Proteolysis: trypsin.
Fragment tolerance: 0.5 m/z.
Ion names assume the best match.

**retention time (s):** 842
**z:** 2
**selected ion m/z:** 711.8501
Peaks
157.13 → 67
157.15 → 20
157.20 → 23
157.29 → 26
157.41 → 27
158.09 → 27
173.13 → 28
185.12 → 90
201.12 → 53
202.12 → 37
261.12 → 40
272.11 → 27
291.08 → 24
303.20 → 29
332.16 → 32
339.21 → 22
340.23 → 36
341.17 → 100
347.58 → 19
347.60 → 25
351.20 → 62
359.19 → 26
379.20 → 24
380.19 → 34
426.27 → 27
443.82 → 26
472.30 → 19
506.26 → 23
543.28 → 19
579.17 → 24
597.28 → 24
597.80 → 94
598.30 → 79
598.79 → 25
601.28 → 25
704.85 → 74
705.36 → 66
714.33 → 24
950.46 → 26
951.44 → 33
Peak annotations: y2 +KR (303.20), b8 (705.36), y1-H2O (157.13), y1-NH3 (158.09)
Top hit: GSGISSESKESAKR [60%]; RWEAPSSLHPSR [5%]
More than one peptide fits the precursor and some of the fragments.